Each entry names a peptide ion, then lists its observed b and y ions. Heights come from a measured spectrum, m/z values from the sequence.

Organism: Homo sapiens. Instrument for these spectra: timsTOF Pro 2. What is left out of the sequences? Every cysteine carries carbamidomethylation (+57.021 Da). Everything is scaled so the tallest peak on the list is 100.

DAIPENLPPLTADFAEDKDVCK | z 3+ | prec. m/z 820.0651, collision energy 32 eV
300.155 33 b3+
406.212 20 y3+
556.258 17 y9++
613.772 23 y10++
640.294 15 b6+
649.334 16 y5+
753.378 30 b7+
756.356 26 y13++
764.361 25 y6+
804.882 33 y14++
853.409 51 y15++
893.403 15 y7+
909.951 15 y16++
966.972 22 y17++
1026.992 8 b19++
1031.494 13 y18++
1080.020 100 y19++

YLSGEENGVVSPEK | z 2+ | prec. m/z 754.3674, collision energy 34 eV
277.155 55 b2+
373.208 90 y3+
460.240 70 y4+
550.251 52 b5+
559.309 64 y5+
679.293 100 b6+
715.398 60 y7+
829.441 51 y8+
949.426 33 b9+
958.484 47 y9+
1048.495 57 b10+
1135.527 31 b11+
1144.548 52 y11+
1231.580 58 y12+
1232.579 41 b12+

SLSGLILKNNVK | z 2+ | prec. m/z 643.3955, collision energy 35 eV
288.155 22 b3+
345.177 42 b4+
458.261 27 b5+
474.267 59 y4+
571.345 37 b6+
602.362 100 y5+
684.429 21 b7+
715.446 73 y6+
812.524 21 b8+
828.530 99 y7+
941.614 37 y8+
998.636 36 y9+
1040.610 41 b10+
1085.668 51 y10+
1139.678 18 b11+

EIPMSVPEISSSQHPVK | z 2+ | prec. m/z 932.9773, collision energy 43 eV
471.227 43 b4+
480.293 82 y4+
558.259 70 b5+
657.328 100 b6+
754.380 90 b7+
782.416 78 y7+
869.448 37 y8+
1208.627 64 y11+
1307.695 15 y12+
1394.727 16 y13+
1525.768 49 y14+

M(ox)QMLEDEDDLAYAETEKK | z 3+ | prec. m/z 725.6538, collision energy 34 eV
275.208 16 y2+
276.101 58 b2+
404.250 8 y3+
407.142 34 b3+
434.724 31 y7++
470.243 30 y8++
505.298 49 y4+
520.226 51 b4+
526.785 30 y9++
584.298 31 y10++
634.341 25 y5+
649.268 41 b5+
705.378 77 y6+
706.333 46 y12++
763.846 27 y13++
764.295 14 b6+
828.368 38 y14++
868.441 100 y7+
884.910 69 y15++
893.338 15 b7+
939.478 53 y8+
950.430 50 y16++
1008.365 3 b8+
1014.459 13 y17++
1052.562 12 y9+
1123.392 24 b9+
1167.589 8 y10+
1236.476 9 b10+
1282.616 15 y11+
1307.513 17 b11+
1470.576 12 b12+
1526.686 17 y13+

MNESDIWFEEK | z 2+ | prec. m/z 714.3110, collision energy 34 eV
246.091 17 b2+
276.155 5 y2+
375.133 59 b3+
405.198 35 y3+
462.165 26 b4+
552.266 60 y4+
577.192 11 b5+
690.276 28 b6+
738.346 80 y5+
851.430 49 y6+
876.356 28 b7+
966.457 39 y7+
1053.489 100 y8+
1152.467 19 b9+
1182.531 48 y9+
1281.509 4 b10+
1296.574 19 y10+

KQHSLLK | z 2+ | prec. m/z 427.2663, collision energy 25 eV
257.161 26 b2+
260.197 4 y2+
373.281 21 y3+
394.220 31 b3+
460.313 19 y4+
481.252 25 b4+
594.336 14 b5+
597.372 100 y5+
707.420 76 b6+
725.430 67 y6+

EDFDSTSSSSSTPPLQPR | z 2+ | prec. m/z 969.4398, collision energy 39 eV
272.172 24 y2+
392.145 5 b3+
400.230 25 y3+
507.172 16 b4+
594.204 41 b5+
610.367 5 y5+
695.252 17 b6+
707.420 100 y6+
782.284 12 b7+
808.468 13 y7+
895.500 16 y8+
956.348 10 b9+
982.532 20 y9+
1069.564 19 y10+
1130.412 17 b11+
1156.596 14 y11+
1231.460 14 b12+
1243.628 16 y12+
1344.675 5 y13+
1538.649 10 b15+
1546.734 15 y15+